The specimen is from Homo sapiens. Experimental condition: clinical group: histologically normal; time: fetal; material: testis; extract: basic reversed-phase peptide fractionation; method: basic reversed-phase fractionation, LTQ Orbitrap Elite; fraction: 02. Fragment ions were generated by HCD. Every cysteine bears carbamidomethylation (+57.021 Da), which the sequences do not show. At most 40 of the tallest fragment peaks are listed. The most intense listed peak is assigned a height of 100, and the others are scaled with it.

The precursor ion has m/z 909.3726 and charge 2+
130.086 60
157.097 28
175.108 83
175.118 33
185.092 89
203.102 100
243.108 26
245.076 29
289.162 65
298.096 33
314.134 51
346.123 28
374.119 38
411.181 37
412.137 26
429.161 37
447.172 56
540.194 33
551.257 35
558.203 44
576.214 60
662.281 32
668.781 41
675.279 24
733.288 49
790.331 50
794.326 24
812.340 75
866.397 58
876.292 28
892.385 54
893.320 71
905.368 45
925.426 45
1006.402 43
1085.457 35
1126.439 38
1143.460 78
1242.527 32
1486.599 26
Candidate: TTEDEVHICHNQDGY, probability 99%
Formula: C74H108N22O30S; Explained intensity: 78%; Protein match: Low-density lipoprotein receptor (LDLR, P01130); Protein positions: 831-845; Measured neutral mass: 1816.731 Da; Order not shown by the fragments: H10-N11, Q12-D13, G14-Y15
Ion assignments:
733.288: y6
893.320: y7
1006.402: y8
1143.460: y9
1242.527: y10
1486.599: y12
203.102: b2
447.172: b4
576.214: b5
675.279: b6
812.340: b7
925.426: b8
1085.457: b9
668.781: b11^2
790.331: b13^2
876.292: y7-NH3
1126.439: y9-NH3
185.092: b2-H2O
314.134: b3-H2O
429.161: b4-H2O
558.203: b5-H2O
794.326: b7-H2O
175.108: a2
243.108: NQ internal
245.076: ED internal
298.096: CH internal
346.123: TED internal
374.119: EDE internal
411.181: HIC internal
412.137: CHN internal
540.194: CHNQ internal